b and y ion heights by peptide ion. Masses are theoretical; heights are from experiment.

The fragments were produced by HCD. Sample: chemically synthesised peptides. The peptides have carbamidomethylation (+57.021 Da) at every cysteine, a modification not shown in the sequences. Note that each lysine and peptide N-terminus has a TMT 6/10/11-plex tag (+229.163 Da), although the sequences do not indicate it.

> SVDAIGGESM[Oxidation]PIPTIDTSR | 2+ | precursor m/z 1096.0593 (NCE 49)
175.119 | 27% y1
262.151 | 8% y2
317.202 | 38% b1
363.199 | 35% y3
416.271 | 13% b2
478.226 | 4% y4
531.298 | 100% b3
591.310 | 3% y5
602.335 | 35% b4
715.419 | 10% b5
772.440 | 7% b6
789.410 | 5% y7
829.462 | 7% b7
958.504 | 5% b8
999.547 | 3% y9
1045.536 | 2% b9

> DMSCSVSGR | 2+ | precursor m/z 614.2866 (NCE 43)
175.119 | 100% y1
232.140 | 19% y2
319.172 | 19% y3
345.197 | 33% b1
418.241 | 14% y4
476.238 | 9% b2
505.273 | 21% y5
563.270 | 15% b3
723.300 | 38% b4
810.332 | 54% b5
909.401 | 10% b6

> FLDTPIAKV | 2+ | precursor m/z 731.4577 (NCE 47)
377.239 | 100% b1
475.344 | 23% y2
490.323 | 25% b2
546.381 | 28% y3
605.350 | 97% b3
659.465 | 4% y4
706.397 | 17% b4
756.518 | 15% y5
803.450 | 3% b5
857.566 | 4% y6
916.534 | 4% b6
972.593 | 2% y7
987.571 | 2% b7
1085.677 | 1% y8

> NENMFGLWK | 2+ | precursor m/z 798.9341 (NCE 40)
344.213 | 36% b1
376.276 | 100% y1
473.256 | 39% b2
562.355 | 58% y2
587.299 | 59% b3
675.439 | 11% y3
718.339 | 35% b4
732.461 | 35% y4
865.408 | 23% b5
879.529 | 21% y5
922.429 | 47% b6
1010.569 | 6% y6
1035.513 | 25% b7
1124.612 | 8% y7
1221.592 | 4% b8

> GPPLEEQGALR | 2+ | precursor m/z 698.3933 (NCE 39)
175.119 | 84% y1
287.192 | 100% b1
288.203 | 12% y2
359.240 | 5% y3
384.244 | 23% b2
416.262 | 14% y4
481.297 | 1% b3
506.775 | 12% y9++
544.320 | 46% y5
555.301 | 36% y10++
594.381 | 42% b4
673.363 | 35% y6
723.424 | 50% b5
802.405 | 14% y7
852.466 | 29% b6
915.489 | 9% y8
980.525 | 9% b7
1012.542 | 28% y9
1037.547 | 14% b8
1108.584 | 19% b9
1109.595 | 47% y10
1221.668 | 16% b10

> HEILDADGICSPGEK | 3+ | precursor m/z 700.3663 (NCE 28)
305.182 | 2% b3++
330.200 | 57% y4++
361.724 | 3% b4++
367.229 | 2% b1
373.716 | 14% y5++
376.276 | 13% y1
419.237 | 19% b5++
453.731 | 11% y6++
454.756 | 9% b6++
496.272 | 5% b2
505.318 | 6% y2
512.269 | 20% b7++
540.780 | 100% b8++
562.340 | 20% y3
597.322 | 13% b9++
609.356 | 10% b3
659.393 | 97% y4
677.337 | 7% b10++
720.853 | 2% b11++
722.440 | 9% b4
746.425 | 38% y5
837.467 | 10% b5
906.455 | 34% y6
908.504 | 6% b6
1019.539 | 1% y7
1023.531 | 8% b7
1076.561 | 2% y8
1080.552 | 27% b8
1193.636 | 18% b9
1262.625 | 2% y10
1353.667 | 2% b10
1440.699 | 2% b11